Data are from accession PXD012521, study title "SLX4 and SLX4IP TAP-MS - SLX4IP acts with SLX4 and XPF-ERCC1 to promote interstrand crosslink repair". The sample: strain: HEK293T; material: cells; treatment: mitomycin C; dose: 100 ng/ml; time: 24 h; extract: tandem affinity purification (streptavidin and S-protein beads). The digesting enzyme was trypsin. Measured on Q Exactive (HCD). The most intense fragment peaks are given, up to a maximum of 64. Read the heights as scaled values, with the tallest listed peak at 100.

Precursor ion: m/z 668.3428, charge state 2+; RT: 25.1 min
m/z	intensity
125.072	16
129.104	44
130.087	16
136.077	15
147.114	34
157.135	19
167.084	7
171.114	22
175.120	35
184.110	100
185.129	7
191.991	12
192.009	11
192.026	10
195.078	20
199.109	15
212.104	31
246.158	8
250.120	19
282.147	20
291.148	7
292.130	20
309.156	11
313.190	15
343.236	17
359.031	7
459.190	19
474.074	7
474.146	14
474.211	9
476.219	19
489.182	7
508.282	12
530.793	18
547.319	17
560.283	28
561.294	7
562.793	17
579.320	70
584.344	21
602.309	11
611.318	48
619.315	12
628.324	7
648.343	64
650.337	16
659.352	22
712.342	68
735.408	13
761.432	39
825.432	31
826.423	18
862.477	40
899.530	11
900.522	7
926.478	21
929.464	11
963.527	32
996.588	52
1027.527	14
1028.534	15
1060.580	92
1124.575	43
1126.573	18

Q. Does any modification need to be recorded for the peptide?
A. Yes, it is modified: oxidation on M8 and oxidation on M9.

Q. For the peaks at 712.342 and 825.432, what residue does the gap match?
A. The two peaks differ by 113.090; this matches leucine or isoleucine (L/I), residue mass 113.084.

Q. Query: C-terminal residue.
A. It is lysine (K).

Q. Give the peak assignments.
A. 184.110 is a(2), 1060.580 is y(10)-CH4SO, 579.320 is y(11)-CH4SO^2, 712.342 is y(6), 648.343 is y(6)-CH4SO, 611.318 is y(11)^2, 129.104 is y(1)-H2O, 1124.575 is y(10), 862.477 is y(8)-CH4SO, 761.432 is y(7)-CH4SO, 147.114 is y(1), 963.527 is y(9)-CH4SO, 825.432 is y(7), 212.104 is b(2), 926.478 is y(8), 195.078 is b(2)-NH3, 292.130 is b(3)-NH3, 530.793 is y(10)-CH4SO^2, 562.793 is y(10)^2, 343.236 is y(3)-H2O, 130.087 is y(1)-NH3, 1028.534 is y(9) isotope, 1027.527 is y(9), 508.282 is y(4), 309.156 is b(3), 602.309 is y(11)-H2O^2, 291.148 is b(3)-H2O

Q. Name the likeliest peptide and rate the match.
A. NPPTTIGM(ox)M(ox)TLK
Confidence in the match: 0.99

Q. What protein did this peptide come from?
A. Telomeric repeat-binding factor 2 (TERF2, Q15554), residues 320 to 331.

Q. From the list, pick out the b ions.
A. b2 and b3.

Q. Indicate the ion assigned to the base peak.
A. m/z 184.110 is labelled a(2), which refers to the first 2 residues (NP), charge 1+, minus CO.

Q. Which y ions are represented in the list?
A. y1, y4, y6, y7, y8, y9, y10 and y11.